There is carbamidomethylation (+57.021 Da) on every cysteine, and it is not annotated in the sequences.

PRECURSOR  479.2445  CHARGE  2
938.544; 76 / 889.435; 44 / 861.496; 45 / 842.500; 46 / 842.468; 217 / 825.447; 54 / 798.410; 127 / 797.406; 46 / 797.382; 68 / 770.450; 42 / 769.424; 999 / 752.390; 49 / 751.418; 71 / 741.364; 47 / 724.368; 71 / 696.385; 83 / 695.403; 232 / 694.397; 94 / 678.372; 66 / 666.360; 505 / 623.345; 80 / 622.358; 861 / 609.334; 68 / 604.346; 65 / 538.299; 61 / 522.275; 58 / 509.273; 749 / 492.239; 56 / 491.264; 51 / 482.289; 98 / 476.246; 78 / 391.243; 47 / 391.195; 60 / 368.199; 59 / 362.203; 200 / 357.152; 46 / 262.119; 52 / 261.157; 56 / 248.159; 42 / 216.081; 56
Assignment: GMFIFNTK
Estimated confidence: 99%
PTMs: none
Formula: C45H68N10O11S
Calculated mass: 956.4790 Da
Precursor error: -4.7 ppm
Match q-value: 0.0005
Species: Chryseobacterium nematophagum
Measured neutral mass: 956.474 Da
Residues whose order the peaks leave open: G1-M2, T7-K8
Ion assignments: y2 (248.159), internal-FI (261.157), internal-FN (262.119), y3 (362.203), y4-18 (491.264), y4-17 (492.239), y4 (509.273), internal-FIFN (522.275), y5-18 (604.346), y5 (622.358), y6-18 (751.418), y6-17 (752.390), y6 (769.424)

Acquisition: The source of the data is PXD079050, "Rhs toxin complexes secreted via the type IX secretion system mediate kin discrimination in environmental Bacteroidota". Taxonomy: Chryseobacterium nematophagum. Protein cleavage by trypsin. Data acquired on timsTOF HT.